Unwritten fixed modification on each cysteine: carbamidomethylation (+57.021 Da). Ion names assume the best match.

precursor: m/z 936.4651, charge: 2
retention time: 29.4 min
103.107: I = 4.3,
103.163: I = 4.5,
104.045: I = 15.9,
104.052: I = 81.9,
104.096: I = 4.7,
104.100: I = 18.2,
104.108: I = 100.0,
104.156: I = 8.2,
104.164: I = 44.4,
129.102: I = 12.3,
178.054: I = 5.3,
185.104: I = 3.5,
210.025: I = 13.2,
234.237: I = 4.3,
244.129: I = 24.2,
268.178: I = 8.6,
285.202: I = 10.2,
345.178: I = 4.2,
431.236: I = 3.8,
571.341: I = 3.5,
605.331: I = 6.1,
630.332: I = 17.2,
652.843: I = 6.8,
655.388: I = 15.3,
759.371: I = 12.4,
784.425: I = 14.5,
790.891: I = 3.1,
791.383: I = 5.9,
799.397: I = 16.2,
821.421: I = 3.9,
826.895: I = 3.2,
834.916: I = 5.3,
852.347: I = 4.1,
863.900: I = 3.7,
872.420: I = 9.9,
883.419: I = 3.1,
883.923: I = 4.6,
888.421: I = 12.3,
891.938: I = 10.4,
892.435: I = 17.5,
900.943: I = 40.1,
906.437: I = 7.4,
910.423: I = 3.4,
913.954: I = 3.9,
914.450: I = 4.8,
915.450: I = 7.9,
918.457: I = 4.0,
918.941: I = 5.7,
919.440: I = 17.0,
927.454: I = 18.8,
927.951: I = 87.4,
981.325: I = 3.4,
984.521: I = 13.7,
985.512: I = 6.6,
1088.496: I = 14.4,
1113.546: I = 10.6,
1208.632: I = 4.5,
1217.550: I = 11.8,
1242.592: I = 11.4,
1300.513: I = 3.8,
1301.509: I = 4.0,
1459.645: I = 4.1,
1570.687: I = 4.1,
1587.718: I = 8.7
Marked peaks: 431.24 (y4), 630.33 (y6), 759.37 (y7), 888.42 (y8), 1088.50 (y10), 1217.55 (y11), 1459.65 (y13), 1587.72 (y14), 872.42 (y15++), 285.20 (b2), 655.39 (b5), 784.43 (b6), 984.52 (b8), 1113.55 (b9), 1242.59 (b10), 799.40 (b13++), 834.92 (b14++), 891.94 (b15++), 1570.69 (y14-NH3), 863.90 (y15-NH3++), 268.18 (b2-NH3), 790.89 (b13-NH3++), 883.42 (b15-NH3++), 927.45 (precursor-H2O++), 927.95 (precursor-NH3++), 883.92 (b15-NH3++ iso1), 892.44 (b15++ iso1)
Possible identities:
  KRQLEEAEEEAQRANA, secure
Chemical formula: C75H126N26O30; Monoisotopic mass: 1870.9133 Da; Precursor mass error: +1.2 ppm; Intensity explained: 41%; From protein: Myosin-9 (MYH9, P35579); Protein's organism: Homo sapiens; Cleavage: one end was not made by the enzyme; Order not fixed by the main ion series: L4-E5, A7-E8, A11-Q12

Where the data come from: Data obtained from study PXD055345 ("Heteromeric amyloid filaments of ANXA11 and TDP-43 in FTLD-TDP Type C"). Species: Homo sapiens. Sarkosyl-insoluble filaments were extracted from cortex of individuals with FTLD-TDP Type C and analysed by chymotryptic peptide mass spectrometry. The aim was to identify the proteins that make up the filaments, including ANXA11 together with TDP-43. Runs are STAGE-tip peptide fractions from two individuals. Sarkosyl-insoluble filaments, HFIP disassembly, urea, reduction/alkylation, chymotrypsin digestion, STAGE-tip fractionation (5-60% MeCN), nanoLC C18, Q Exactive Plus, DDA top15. Recorded for this sample: material: prefrontal cortex, sarkosyl-insoluble filament extract; clinical group: FTLD-TDP type C; extract: sarkosyl-insoluble, chymotrypsin digest; fraction: 1. The digest was prepared with chymotrypsin. Mass spectrometer Q Exactive Plus, fragmentation HCD.